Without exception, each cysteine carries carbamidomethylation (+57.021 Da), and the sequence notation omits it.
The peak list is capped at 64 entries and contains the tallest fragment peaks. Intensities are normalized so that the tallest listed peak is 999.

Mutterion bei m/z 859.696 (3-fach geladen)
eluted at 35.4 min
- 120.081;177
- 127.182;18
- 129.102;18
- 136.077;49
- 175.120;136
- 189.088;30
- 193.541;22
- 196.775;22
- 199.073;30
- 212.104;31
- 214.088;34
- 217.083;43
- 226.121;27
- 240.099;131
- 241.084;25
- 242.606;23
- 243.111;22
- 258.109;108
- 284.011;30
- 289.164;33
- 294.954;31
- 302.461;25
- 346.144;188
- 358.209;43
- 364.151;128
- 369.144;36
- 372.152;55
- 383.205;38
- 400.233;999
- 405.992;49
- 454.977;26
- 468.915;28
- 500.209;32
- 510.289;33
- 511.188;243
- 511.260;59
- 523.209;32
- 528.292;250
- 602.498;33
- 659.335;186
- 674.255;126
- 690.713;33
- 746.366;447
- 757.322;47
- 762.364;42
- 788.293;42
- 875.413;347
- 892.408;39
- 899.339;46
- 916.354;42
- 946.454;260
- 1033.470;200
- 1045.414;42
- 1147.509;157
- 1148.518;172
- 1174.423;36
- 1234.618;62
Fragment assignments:
175.12 y1
400.23 y3
528.29 y4
659.34 y5
746.37 y6
875.41 y7
946.45 y8
1033.47 y9
1147.51 y10
217.08 b2
364.15 b3
511.19 b4
674.26 b5
788.29 b6
916.35 b7
1045.41 b8
383.21 y3-17
511.26 y4-17
199.07 b2-18
346.14 b3-18
899.34 b7-17
189.09 a2
226.12 int. QP
240.10 int. QE-18
243.11 int. NQ
258.11 int. QE
372.15 int. NQE
500.21 int. NQEQ
120.08 F immonium
136.08 Y immonium
1148.52 y10 13C
Proposed sequence: DTFM[Oxidation]YNQEQQENSAESMQPQR [0.99]
PTMs: oxidation on M4 | From protein: Nuclear receptor subfamily 1 group D member 2 (NR1D2, Q14995) | Precursor neutral mass: 2576.066 Da | Residues whose order the peaks leave open: D1-T2, Q9-E11, P19-Q20

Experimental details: Sample origin: Homo sapiens. The proteins were cleaved with trypsin. Ions fragmented via HCD.